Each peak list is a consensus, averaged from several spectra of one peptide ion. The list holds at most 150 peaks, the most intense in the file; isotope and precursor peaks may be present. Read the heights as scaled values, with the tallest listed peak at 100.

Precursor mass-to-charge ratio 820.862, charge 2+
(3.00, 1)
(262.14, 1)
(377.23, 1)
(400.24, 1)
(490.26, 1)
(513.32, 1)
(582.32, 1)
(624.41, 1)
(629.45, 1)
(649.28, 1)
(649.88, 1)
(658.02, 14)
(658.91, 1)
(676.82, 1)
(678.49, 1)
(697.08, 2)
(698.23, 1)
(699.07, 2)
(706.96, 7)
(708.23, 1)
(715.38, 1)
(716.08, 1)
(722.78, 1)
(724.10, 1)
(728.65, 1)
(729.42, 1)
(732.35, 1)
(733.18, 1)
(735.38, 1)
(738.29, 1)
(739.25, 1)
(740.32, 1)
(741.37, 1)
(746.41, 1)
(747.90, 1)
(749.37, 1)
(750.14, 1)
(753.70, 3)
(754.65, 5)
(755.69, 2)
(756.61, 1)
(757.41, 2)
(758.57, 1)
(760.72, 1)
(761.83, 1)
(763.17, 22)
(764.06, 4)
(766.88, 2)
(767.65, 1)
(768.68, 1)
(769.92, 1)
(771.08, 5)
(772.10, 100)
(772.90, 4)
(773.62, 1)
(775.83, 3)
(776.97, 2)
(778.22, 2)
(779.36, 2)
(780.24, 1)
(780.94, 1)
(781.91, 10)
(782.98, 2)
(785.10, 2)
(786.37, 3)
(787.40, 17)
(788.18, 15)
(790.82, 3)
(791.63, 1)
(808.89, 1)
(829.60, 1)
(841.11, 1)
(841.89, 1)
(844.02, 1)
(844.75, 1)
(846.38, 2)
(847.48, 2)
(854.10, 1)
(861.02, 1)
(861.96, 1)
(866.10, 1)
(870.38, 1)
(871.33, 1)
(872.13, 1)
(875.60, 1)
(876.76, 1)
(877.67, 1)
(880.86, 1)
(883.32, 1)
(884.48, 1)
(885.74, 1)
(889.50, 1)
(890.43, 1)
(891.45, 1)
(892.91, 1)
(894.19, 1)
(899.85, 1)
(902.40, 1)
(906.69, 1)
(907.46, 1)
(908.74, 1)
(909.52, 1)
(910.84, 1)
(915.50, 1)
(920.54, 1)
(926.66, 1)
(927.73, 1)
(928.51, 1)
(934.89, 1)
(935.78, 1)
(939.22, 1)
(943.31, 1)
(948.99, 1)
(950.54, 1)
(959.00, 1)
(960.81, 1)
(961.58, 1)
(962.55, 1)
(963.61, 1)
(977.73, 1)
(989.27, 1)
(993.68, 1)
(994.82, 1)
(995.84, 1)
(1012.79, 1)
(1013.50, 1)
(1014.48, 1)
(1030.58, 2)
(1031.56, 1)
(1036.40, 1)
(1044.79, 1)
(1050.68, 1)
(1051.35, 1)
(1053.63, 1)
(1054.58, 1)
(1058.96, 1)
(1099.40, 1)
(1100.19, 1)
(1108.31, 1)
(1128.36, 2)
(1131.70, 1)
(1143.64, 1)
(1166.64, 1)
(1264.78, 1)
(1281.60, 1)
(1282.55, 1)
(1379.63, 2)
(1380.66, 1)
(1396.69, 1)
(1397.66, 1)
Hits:
1. IDGNIS[+79.9663]DNNKIDDK, firm, 99%
PTMs: phosphorylation on S6 | Chemical formula: C63H106N19O30P | Calculated monoisotopic mass: 1639.7091 Da | Bond coverage: 2 of 13 | Stretches of unproven order: I1-D2, G3-D7, N8-K14
Annotated peaks: 658.02 is y12-H3PO4^2+ | 706.96 is y12^2+ | 772.10 is precursor-H3PO4^2+ | 778.22 is b7-NH3 | 846.38 is y7

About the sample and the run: In terms of species, the sample is from Plasmodium falciparum. Fragmented using CID. Low-resolution MS/MS; allow 0.5 m/z on fragment masses.